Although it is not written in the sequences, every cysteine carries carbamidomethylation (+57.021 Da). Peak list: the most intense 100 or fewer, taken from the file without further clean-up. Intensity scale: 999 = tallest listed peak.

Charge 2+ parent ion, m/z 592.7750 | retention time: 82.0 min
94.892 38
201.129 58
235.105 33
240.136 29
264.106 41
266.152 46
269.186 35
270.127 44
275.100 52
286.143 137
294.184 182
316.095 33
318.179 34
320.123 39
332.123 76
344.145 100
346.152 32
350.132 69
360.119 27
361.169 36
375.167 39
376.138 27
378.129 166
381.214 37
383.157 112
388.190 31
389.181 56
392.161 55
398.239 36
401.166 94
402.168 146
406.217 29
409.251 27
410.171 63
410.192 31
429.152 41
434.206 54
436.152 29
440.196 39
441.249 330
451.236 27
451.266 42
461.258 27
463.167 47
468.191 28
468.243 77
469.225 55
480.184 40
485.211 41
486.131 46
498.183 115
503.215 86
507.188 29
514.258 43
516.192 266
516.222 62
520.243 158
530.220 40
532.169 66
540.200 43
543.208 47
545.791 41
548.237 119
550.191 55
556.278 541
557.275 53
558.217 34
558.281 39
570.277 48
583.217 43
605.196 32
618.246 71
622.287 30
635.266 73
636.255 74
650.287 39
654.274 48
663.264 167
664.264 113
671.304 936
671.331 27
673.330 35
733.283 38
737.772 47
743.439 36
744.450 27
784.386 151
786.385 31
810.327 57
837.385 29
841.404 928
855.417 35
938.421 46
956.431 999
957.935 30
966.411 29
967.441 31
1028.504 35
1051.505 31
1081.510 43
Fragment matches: y2 +FK (294.184), y3 +F (441.249), y4 +D (556.278), y5 +D (671.304), y6 +I (784.386), y7 +G (841.404), y8 +D (956.431), b3 +DLD (344.145), b4 +G (401.166), b5 +I (514.258), y5-NH3 (654.274), y8-H2O (938.421), y9-H2O (1051.505), b4-H2O (383.157), int(DDF) (378.129), int(DFF) (410.171)
Candidate: DLDGIDDFFK
Match probability: 99%
Modifications: none; Formula: C54H77N11O19; Matched intensity: 52%; Cleavages seen: 7 of 9; Protein: Destrin-like (cfl1l, A0A8C9YPG2); Neutral mass: 1183.535 Da

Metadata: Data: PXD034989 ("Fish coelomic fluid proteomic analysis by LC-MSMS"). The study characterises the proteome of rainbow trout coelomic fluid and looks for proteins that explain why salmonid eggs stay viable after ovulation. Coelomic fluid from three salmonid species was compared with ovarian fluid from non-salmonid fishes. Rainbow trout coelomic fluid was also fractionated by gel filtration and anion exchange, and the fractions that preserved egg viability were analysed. Proteins were cut into peptides with trypsin. Instrument: timsTOF Pro.